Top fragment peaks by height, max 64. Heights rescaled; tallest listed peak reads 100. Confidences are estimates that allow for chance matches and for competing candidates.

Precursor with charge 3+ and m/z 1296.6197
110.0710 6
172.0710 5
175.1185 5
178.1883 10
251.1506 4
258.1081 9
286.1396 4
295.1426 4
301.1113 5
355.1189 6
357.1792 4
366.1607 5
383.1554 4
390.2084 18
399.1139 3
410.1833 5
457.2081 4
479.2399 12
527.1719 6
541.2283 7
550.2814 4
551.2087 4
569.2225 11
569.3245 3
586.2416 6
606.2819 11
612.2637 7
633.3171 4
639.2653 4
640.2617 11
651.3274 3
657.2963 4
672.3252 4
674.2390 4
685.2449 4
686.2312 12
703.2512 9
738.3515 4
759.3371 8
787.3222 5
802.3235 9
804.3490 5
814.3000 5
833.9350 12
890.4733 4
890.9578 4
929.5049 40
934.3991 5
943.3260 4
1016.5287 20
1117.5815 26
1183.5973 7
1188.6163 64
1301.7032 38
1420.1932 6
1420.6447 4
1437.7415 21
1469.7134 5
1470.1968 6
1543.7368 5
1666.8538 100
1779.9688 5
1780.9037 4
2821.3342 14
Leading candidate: LGDNGEAFFVQETDNDQEVIPMHLATSPILSEGASR [0.90]
Modified residues: none
Chemical formula: C167H259N45O60S
Calculated mass: 3886.8320 Da
Precursor mass error: +1.4 ppm
Share of listed intensity explained: 71%
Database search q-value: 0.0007
Ions assigned: y1 (175.1185), y4 (390.2084), y6 (606.2819), y9 (929.5049), y10 (1016.5287), y11 (1117.5815), y12 (1188.6163), y13 (1301.7032), y16 (1666.8538), y16(2+) (833.9350), y17(2+) (890.4733), b3 (286.1396), b5 (457.2081), b6 (586.2416), b8 (804.3490), y11-H2O(2+) (550.2814), y26-NH3 (2821.3342), b4-NH3 (383.1554), b6-NH3 (569.2225), b7-H2O (639.2653), b7-NH3 (640.2617), b8-NH3 (787.3222), b9-NH3 (934.3991), internal NG (172.0710), internal HL (251.1506), internal QE (258.1081), internal FF (295.1426), internal NGE (301.1113), internal PMH (366.1607), internal IPMH (479.2399), internal PMHLAT (651.3274), imm(H) (110.0710)

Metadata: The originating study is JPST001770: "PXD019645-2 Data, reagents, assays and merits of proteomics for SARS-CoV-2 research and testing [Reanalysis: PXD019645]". The protein sample was treated with trypsin for digestion. The data come from Orbitrap Fusion Lumos.